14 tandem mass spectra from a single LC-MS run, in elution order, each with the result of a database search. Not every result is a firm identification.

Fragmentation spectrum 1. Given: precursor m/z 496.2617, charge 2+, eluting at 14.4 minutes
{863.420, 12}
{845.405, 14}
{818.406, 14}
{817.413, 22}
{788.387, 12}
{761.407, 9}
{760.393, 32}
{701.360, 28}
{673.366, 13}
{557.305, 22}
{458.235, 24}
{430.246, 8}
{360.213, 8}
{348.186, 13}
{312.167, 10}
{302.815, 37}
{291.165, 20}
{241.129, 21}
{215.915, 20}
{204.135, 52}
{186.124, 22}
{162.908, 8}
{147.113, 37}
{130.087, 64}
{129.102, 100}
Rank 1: TRAEVSGSGK (prob. 99%)
Explained peaks: 129.102 -> y1-H2O, 130.087 -> y1-NH3, 204.135 -> y2, 147.113 -> y1, 760.393 -> a8, 701.360 -> b7, 458.235 -> b4, 186.124 -> y2-H2O, 817.413 -> a9, 557.305 -> b5, 241.129 -> b2-NH3, 291.165 -> y3, 845.405 -> b9, 348.186 -> y4, 673.366 -> a7, 788.387 -> b8, 312.167 -> b3-NH3

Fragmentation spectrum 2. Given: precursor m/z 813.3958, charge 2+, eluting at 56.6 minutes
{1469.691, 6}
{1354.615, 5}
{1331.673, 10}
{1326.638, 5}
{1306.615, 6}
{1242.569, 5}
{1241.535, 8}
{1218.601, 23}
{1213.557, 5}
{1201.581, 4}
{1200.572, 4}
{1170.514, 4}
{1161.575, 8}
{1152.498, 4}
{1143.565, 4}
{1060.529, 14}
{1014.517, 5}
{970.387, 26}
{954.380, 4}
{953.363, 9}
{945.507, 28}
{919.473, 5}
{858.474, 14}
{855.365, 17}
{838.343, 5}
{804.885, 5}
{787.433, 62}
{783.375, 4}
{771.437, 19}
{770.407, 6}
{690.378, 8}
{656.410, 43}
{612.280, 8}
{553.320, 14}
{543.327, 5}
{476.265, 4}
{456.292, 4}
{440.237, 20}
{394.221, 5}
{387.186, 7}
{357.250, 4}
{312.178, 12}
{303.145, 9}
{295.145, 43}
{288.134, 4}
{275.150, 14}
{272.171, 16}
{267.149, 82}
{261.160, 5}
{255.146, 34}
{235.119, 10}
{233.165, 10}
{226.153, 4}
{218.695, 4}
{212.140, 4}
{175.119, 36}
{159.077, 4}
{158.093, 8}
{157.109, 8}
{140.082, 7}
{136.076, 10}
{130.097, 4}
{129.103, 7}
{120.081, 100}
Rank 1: RYYEQDDLSALPR (prob. 99%)
Explained peaks: 656.410 -> y6, 175.119 -> y1, 255.146 -> y2-NH3, 970.387 -> b7, 771.437 -> y7, 855.365 -> b6, 272.171 -> y2, 136.076 -> imm. Y, 953.363 -> b7-NH3, 303.145 -> b2-NH3, 1241.535 -> b10, 158.093 -> y1-NH3, 157.109 -> y1-H2O, 612.280 -> b4, 387.186 -> internal DLSA, 1306.615 -> y11, 1469.691 -> y12, 804.885 -> prec-NH3²⁺, 1326.638 -> a11, 1213.557 -> a10, 1354.615 -> b11, 1014.517 -> y9, 543.327 -> y5, 838.343 -> b6-NH3, 1170.514 -> b9, 1143.565 -> y10, 1152.498 -> b9-H2O, 456.292 -> y4
Probable second peptide in the scan: FFLGTDSAPHLQHR, 2+, precursor 813.41. Ions: 295.145 -> b2, 312.178 -> y2, 440.237 -> y3, 553.320 -> y4, 690.378 -> y5, 787.433 -> y6, 858.474 -> y7, 945.507 -> y8, 1060.529 -> y9, 1161.575 -> y10, 1218.601 -> y11, 1331.673 -> y12

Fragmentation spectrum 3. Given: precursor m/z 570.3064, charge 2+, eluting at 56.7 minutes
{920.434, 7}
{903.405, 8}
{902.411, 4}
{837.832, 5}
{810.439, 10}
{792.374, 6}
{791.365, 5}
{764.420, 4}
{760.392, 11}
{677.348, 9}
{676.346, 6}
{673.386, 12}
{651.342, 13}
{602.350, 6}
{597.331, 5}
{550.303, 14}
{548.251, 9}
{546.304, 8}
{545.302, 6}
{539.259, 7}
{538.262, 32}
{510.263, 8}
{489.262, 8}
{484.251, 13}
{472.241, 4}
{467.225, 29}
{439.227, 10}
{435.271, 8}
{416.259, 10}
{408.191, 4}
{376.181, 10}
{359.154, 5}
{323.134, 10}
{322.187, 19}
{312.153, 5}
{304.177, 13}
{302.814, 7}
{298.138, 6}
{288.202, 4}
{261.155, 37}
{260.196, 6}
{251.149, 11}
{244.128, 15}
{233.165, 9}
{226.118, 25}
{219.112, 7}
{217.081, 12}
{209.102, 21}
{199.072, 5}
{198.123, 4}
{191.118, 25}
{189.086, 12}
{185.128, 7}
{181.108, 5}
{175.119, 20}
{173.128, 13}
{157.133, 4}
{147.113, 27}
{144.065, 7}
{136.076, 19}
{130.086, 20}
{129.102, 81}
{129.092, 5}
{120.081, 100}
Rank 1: DTLHALLDNK (prob. 99%)
Explained peaks: 129.102 -> y1-H2O, 261.155 -> y2, 538.262 -> b5, 467.225 -> b4, 147.113 -> y1, 130.086 -> y1-NH3, 322.187 -> internal LHA, 244.128 -> y2-NH3, 651.342 -> b6, 217.081 -> b2, 189.086 -> a2, 673.386 -> y6, 376.181 -> y3, 810.439 -> y7, 439.227 -> a4, 435.271 -> internal LHAL, 489.262 -> y4, 510.263 -> a5, 602.350 -> y5, 199.072 -> b2-H2O, 359.154 -> y3-NH3, 312.153 -> b3-H2O, 764.420 -> b7, 472.241 -> y4-NH3
Probable second peptide in the scan: AFQDMEGALR, 2+, precursor 569.27. Ions: 175.119 -> y1, 219.112 -> b2, 288.202 -> y2, 416.259 -> y4, 545.302 -> y5, 676.346 -> y6, 791.365 -> y7

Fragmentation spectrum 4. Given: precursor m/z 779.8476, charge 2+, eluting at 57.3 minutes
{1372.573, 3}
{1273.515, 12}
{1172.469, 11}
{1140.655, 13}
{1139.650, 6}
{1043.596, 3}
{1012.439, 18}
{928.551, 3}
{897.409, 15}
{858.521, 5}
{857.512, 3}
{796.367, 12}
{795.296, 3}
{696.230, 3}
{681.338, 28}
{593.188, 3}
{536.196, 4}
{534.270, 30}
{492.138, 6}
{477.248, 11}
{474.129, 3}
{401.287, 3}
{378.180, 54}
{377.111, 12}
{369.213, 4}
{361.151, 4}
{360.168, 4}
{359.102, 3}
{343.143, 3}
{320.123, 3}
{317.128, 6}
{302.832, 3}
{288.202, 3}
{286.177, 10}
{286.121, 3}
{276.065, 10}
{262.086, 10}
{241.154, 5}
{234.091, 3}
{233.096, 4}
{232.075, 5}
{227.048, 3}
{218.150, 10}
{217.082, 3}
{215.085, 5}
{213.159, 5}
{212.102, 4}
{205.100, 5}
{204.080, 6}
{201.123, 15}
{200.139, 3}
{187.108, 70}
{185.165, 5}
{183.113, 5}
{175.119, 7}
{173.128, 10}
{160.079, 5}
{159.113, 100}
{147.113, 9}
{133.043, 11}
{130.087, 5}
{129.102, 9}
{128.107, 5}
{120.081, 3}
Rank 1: SVVTC[Carbamidomethyl]DTDFGVC[Carbamidomethyl]AK (prob. 99%)
Explained peaks: 159.113 -> a2, 187.108 -> b2, 378.180 -> y3, 534.270 -> y5, 681.338 -> y6, 1012.439 -> y9, 897.409 -> y8, 201.123 -> y2-NH3, 796.367 -> y7, 1273.515 -> y11, 377.111 -> internal TC[Carbamidomethyl]D, 477.248 -> y4, 1172.469 -> y10, 133.043 -> imm. C(cam), 286.177 -> b3, 262.086 -> internal TC[Carbamidomethyl], 218.150 -> y2, 276.065 -> internal C[Carbamidomethyl]D, 147.113 -> y1, 129.102 -> y1-H2O, 204.080 -> internal C[Carbamidomethyl]A-CO, 492.138 -> internal C[Carbamidomethyl]DTD, 317.128 -> internal GVC[Carbamidomethyl], 232.075 -> internal C[Carbamidomethyl]A, 130.087 -> y1-NH3, 361.151 -> y3-NH3, 360.168 -> y3-H2O, 369.213 -> b4-H2O, 217.082 -> internal DT, 120.081 -> imm. F, 359.102 -> internal TC[Carbamidomethyl]D-H2O, 320.123 -> internal DFG, 200.139 -> y2-H2O, 234.091 -> internal TC[Carbamidomethyl]-CO

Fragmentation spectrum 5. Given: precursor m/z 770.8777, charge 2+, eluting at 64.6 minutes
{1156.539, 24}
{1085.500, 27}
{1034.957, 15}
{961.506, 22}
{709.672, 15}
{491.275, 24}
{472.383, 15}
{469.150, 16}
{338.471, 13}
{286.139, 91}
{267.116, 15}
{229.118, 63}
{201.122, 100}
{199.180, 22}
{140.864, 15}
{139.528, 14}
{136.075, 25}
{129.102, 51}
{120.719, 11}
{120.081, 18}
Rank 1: DIGVAGATSYDSGTVK (prob. 90%)
Explained peaks: 201.122 -> a2, 286.139 -> b3, 229.118 -> b2, 129.102 -> y1-H2O, 1085.500 -> y11, 136.075 -> imm. Y, 1156.539 -> y12, 491.275 -> y5

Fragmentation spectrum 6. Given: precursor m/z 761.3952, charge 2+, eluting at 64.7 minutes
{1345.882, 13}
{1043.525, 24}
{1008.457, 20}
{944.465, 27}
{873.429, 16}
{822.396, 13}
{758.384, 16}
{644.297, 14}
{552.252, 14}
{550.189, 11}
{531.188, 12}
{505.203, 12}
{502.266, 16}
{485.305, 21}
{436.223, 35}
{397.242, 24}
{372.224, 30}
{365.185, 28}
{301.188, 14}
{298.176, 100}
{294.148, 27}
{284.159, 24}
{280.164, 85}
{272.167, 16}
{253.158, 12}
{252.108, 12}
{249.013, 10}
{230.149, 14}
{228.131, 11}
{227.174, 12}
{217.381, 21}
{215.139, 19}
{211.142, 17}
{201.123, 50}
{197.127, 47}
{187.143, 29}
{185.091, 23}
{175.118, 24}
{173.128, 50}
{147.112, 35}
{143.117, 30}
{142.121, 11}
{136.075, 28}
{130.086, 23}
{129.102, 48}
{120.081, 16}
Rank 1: LTTVVADTGDIAAM[Oxidation]K (prob. 99%)
Explained peaks: 298.176 -> b3-H2O, 129.102 -> y1-H2O, 197.127 -> b2-H2O, 436.223 -> y4, 147.112 -> y1, 372.224 -> y4-CH4SO, 187.143 -> a2, 365.185 -> y3, 294.148 -> y2, 944.465 -> y10-CH4SO, 397.242 -> b4-H2O, 130.086 -> y1-NH3, 485.305 -> y5-CH4SO, 1008.457 -> y10, 215.139 -> b2, 873.429 -> y9-CH4SO, 230.149 -> y2-CH4SO, 301.188 -> y3-CH4SO, 822.396 -> y8

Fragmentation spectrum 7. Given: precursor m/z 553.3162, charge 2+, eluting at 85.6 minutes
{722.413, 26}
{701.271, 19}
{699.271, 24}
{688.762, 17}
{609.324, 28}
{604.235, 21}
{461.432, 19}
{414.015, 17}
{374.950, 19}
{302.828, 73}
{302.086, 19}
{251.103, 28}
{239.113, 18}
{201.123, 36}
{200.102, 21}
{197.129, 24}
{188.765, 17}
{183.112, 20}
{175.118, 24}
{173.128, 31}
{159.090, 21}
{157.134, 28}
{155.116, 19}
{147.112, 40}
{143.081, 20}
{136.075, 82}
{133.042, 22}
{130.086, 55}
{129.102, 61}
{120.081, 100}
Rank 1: AAQILFDSLK (prob. 90%)
Explained peaks: 120.081 -> imm. F, 129.102 -> y1-H2O, 130.086 -> y1-NH3, 147.112 -> y1, 609.324 -> y5, 722.413 -> y6, 143.081 -> b2

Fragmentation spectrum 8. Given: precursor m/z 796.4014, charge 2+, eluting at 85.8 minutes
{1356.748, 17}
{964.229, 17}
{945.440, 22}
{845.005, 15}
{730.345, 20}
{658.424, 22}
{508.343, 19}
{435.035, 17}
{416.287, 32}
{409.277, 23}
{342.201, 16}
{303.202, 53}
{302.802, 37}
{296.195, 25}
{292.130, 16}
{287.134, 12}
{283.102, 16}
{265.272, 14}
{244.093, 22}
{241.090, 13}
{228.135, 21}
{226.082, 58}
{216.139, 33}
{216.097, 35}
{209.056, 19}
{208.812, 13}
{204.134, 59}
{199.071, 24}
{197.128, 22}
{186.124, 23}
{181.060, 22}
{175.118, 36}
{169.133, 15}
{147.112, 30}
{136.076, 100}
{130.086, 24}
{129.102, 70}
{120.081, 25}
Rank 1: ENEGNYQVELIVGK (prob. 90%)
Explained peaks: 136.076 -> imm. Y, 129.102 -> y1-H2O, 204.134 -> y2, 226.082 -> b2-H2O, 303.202 -> y3, 216.097 -> a2, 416.287 -> y4, 147.112 -> y1, 130.086 -> y1-NH3, 186.124 -> y2-H2O, 244.093 -> b2, 658.424 -> y6, 228.135 -> internal QV, 292.130 -> internal YQ, 342.201 -> internal VEL

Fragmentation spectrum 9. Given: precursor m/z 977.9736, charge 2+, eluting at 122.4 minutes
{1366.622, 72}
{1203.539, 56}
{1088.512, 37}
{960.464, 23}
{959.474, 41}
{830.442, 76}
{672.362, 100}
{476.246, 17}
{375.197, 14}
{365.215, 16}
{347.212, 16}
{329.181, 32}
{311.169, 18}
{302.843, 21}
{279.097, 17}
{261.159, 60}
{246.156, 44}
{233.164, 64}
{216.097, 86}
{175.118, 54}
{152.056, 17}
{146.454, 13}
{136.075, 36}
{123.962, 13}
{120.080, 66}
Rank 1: LFSQLYDEEGTPSLEAR (prob. 99%)
Explained peaks: 672.362 -> y6, 216.097 -> internal SQ, 830.442 -> y8, 1366.622 -> y12, 120.080 -> imm. F, 233.164 -> a2, 261.159 -> b2, 1203.539 -> y11, 175.118 -> y1, 246.156 -> y2, 959.474 -> y9, 1088.512 -> y10, 136.075 -> imm. Y, 329.181 -> internal SQL, 311.169 -> internal SQL-H2O, 476.246 -> b4, 279.097 -> internal YD, 375.197 -> y3

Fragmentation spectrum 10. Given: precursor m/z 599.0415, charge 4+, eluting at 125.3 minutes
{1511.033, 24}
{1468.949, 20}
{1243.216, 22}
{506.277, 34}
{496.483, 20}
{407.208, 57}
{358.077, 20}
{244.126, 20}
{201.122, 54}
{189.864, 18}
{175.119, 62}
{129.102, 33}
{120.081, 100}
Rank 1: KDFDDTVAIHPTAAEEFVTMR (prob. 60%)
Explained peaks: 120.081 -> imm. F, 175.119 -> y1, 407.208 -> y3, 201.122 -> internal TV, 506.277 -> y4, 244.126 -> b2

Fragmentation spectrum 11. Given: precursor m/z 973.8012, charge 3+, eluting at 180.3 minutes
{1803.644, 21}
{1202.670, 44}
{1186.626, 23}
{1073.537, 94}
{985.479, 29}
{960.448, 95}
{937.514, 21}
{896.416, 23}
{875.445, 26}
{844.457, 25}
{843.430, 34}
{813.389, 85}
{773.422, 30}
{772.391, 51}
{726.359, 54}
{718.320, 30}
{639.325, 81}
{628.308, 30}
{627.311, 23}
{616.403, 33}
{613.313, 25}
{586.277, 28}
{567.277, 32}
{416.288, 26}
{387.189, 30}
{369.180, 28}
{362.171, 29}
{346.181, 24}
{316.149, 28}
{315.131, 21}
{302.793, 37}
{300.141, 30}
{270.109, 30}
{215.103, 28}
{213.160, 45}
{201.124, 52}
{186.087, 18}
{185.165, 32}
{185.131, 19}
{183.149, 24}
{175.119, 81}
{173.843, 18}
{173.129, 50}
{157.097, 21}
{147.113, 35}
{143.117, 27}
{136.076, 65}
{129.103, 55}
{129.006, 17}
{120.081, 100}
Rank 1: SLEGQAPMAVGFDIDDTVLFSSPGFYR (prob. 90%)
Explained peaks: 120.081 -> imm. F, 960.448 -> y8, 1073.537 -> y9, 813.389 -> y7, 639.325 -> y5, 175.119 -> y1, 136.076 -> imm. Y, 129.103 -> internal VG-CO, 726.359 -> y6, 201.124 -> b2, 173.129 -> a2, 213.160 -> internal VL, 185.165 -> internal VL-CO, 387.189 -> b4, 369.180 -> b4-H2O, 586.277 -> b6, 316.149 -> internal DTV, 315.131 -> internal EGQ, 157.097 -> internal VG, 186.087 -> internal GQ

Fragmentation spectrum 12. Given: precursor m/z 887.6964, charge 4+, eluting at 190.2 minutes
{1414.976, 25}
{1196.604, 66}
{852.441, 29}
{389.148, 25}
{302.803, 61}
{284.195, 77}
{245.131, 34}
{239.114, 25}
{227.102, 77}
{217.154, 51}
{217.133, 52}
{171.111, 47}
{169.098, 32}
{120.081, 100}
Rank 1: GILVC[Carbamidomethyl]EVGNSMVHLIEQFPEVPFTWLEFEK (prob. 60%)
Explained peaks: 120.081 -> imm. F, 227.102 -> internal PE, 284.195 -> b3, 1196.604 -> y9, 217.133 -> internal FP-CO, 171.111 -> b2, 245.131 -> internal FP, 389.148 -> internal VC[Carbamidomethyl]E

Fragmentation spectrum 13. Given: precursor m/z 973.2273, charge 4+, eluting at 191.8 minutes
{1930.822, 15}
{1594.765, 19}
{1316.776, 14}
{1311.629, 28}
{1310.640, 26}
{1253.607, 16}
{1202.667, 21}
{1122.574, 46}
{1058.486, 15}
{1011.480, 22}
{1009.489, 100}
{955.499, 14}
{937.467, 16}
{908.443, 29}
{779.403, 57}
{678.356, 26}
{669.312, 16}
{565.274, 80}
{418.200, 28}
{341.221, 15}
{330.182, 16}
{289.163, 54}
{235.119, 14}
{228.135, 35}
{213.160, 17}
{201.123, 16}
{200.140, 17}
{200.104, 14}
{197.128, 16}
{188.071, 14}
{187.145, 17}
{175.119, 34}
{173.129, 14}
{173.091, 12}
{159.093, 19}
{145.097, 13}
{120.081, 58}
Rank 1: TAPHPGFPTDMQAQFSLLNLVADGAGMITETIFENR (prob. 90%)
Explained peaks: 1009.489 -> y8, 565.274 -> y4, 120.081 -> imm. F, 779.403 -> y6, 289.163 -> y2, 1122.574 -> y9, 228.135 -> internal LN, 175.119 -> y1, 908.443 -> y7, 418.200 -> y3, 678.356 -> y5, 1310.640 -> y11, 200.140 -> internal LN-CO, 213.160 -> internal LV, 1253.607 -> y10, 201.123 -> internal SL, 173.129 -> internal SL-CO, 200.104 -> internal QA, 235.119 -> internal PH, 145.097 -> a2, 173.091 -> b2

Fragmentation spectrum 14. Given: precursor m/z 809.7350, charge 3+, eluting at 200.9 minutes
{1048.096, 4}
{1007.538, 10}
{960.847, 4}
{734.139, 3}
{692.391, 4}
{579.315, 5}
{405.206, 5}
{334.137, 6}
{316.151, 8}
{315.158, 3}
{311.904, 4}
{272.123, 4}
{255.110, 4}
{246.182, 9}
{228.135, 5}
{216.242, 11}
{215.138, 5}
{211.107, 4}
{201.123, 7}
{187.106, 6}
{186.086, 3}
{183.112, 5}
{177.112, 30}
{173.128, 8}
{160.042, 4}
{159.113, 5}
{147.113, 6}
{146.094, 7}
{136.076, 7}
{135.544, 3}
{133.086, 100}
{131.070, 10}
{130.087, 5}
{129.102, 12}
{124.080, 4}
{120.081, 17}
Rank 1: LNEGEEYTVGQSISVEIFADVK (prob. 90%)
Explained peaks: 120.081 -> imm. F, 129.102 -> y1-H2O, 1007.538 -> y9, 246.182 -> y2, 316.151 -> internal SVE, 136.076 -> imm. Y, 147.113 -> y1, 130.087 -> y1-NH3, 228.135 -> b2, 579.315 -> y5, 211.107 -> b2-NH3

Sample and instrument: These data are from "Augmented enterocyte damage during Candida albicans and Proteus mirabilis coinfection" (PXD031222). The study covers Candida albicans and Proteus mirabilis HI4320. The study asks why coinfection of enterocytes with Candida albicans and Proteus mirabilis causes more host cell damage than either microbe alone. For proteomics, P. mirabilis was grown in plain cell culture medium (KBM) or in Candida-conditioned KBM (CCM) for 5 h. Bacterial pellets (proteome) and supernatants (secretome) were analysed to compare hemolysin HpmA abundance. Pellets were bead-beaten in SDS lysis buffer; supernatants were concentrated on C4 SPE. Proteins were reduced, alkylated, acetone-precipitated and digested with trypsin/LysC. Nano-LC on a 50 cm C18 column, positive ESI, Q Exactive HF data-dependent Top15 HCD, label-free. Recorded for this sample: strain: HI4320; medium: KBM cell culture medium; treatment: none (unconditioned medium); time: 5 h. The protein sample was treated with trypsin for digestion. MS/MS acquired on Q Exactive HF.